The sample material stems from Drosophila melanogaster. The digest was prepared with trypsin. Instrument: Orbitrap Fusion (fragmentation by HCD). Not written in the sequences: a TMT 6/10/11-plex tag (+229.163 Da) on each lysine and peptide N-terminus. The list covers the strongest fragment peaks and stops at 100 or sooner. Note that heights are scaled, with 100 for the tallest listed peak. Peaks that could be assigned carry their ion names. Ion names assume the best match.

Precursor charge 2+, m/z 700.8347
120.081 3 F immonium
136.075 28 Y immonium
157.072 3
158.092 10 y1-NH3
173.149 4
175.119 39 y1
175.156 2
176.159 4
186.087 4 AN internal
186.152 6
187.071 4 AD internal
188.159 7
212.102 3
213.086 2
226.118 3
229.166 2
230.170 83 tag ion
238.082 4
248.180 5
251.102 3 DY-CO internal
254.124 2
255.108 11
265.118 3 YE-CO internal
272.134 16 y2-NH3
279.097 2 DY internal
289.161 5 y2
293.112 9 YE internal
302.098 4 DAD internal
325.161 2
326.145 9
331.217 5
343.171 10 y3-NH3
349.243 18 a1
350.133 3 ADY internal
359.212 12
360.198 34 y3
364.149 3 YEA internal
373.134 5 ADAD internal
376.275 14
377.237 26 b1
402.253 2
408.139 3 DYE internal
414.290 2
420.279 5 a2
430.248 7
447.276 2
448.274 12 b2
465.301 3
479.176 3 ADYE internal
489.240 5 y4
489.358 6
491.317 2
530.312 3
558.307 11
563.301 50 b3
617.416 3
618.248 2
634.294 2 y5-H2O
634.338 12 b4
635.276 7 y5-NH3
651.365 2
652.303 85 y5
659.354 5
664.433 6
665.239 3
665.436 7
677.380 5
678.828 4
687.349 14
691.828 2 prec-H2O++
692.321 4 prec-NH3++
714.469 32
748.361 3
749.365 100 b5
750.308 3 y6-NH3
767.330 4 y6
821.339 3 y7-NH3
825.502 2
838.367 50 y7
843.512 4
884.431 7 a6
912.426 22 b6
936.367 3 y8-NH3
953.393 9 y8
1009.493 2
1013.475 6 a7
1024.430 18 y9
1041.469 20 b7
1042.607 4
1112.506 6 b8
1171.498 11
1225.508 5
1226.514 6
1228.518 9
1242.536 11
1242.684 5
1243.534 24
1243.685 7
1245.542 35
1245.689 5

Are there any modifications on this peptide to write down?
No reportable modification.

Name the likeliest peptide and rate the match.
FADADYEANR
Match probability: 99%
Apparently also in the isolation window: EAQEPQIK (2+, m/z 700.91): y1 376.28, b2 430.25, y2 489.36, b3 558.31, y3 617.42, b4 687.35, y4 714.47, y5 843.51, y7 1042.61